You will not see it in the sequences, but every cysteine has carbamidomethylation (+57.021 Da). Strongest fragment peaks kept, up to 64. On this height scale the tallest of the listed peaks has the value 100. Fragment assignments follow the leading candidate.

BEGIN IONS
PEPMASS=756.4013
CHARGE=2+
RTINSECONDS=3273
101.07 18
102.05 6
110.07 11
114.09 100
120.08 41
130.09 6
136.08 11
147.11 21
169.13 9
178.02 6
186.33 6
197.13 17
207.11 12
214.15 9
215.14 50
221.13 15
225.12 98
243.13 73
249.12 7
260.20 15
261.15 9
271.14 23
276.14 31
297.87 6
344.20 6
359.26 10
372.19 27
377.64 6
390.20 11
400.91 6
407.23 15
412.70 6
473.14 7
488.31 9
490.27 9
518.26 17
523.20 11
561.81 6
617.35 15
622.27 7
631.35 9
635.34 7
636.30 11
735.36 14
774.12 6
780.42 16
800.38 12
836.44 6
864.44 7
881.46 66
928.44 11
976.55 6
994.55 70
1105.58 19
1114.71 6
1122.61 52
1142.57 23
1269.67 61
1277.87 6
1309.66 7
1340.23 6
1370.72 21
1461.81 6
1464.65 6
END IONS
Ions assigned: y(1) +K 147.11 | y(2) +L 260.20 | y(3) +V 359.26 | y(4) +E 488.31 | y(5) +E 617.35 | y(6) +Y 780.42 | y(7) +T 881.46 | y(8) +L 994.55 | y(9) +Q 1122.61 | y(9)++ 561.81 | y(10) +F 1269.67 | y(10)++ 635.34 | y(11) +T 1370.72 | b(2) +(+42.01)-VT 243.13 | b(3) +F 390.20 | b(4) +Q 518.26 | b(5) +L 631.35 | y(1)-NH3 130.09 | y(7)-NH3 864.44 | y(8)-H2O 976.55 | y(9)-NH3 1105.58 | b(2)-H2O 225.12 | b(3)-H2O 372.19 | a(1) 114.09 | a(2) 215.14 | a(4) 490.27 | int. TF-CO 221.13 | int. TF 249.12 | int. FQ 276.14 | int. TYEE 523.20 | imm(Q) 101.07 | imm(E) 102.05 | imm(F) 120.08 | imm(Y) 136.08
Sequence: (+42.01)-VTFQLTYEEVLK
Chance of being right: 0.99
Chemical formula: C71H110N14O22; Theoretical neutral mass: 1510.7919 Da; Explained intensity: 77%; Bonds covered: 11 of 11; From protein: Inter-alpha-trypsin inhibitor heavy chain H1 (ITIH1, P19827); Protein positions: 158-169; Protein's organism: Homo sapiens; Neutral mass: 1510.788 Da; Order not shown by the fragments: none

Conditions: Species: Homo sapiens. Enzyme: trypsin. Fragment ions were generated by HCD.